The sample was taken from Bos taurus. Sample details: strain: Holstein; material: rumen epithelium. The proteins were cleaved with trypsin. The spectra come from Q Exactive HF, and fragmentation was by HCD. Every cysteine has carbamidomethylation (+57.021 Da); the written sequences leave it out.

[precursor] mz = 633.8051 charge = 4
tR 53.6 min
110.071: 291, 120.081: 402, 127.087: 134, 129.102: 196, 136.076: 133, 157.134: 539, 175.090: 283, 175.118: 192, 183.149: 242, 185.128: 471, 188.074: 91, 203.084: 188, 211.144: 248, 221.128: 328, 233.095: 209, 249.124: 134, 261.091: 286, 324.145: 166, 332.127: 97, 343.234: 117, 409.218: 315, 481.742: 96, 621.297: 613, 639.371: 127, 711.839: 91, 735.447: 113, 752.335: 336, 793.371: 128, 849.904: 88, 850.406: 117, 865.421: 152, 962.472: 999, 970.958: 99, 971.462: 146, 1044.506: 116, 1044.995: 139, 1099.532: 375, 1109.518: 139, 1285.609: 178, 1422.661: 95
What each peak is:
110.071 → H immonium
120.081 → F immonium
136.076 → Y immonium
157.134 → a2
175.090 → int. AM-CO
175.118 → y1
183.149 → int. PL-CO
185.128 → b2
203.084 → int. AM
211.144 → int. PL
233.095 → int. ME-CO
261.091 → int. ME
324.145 → int. HW
332.127 → int. AME
409.218 → y3
481.742 → y8++
621.297 → y5
711.839 → y11++
752.335 → y6
793.371 → y12++
849.904 → y13++
850.406 → y13++ iso1
865.421 → y7
962.472 → y8
970.958 → y15++
971.462 → y15++ iso1
1099.532 → y9
1285.609 → y10
1422.661 → y11
Ranking:
  IAMEFNQLYHWHPLMPDSFR: 99%
Monoisotopic mass: 2531.1878 Da
Precursor error: +1.4 ppm
Bond coverage: 13 of 19
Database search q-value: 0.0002
Source protein: Prostaglandin G/H synthase 1 (PTGS1, O62664)
Organism: Bos taurus
Order not shown by the fragments: I1-A2, M3-F5, N6-Q7, P16-D17, S18-F19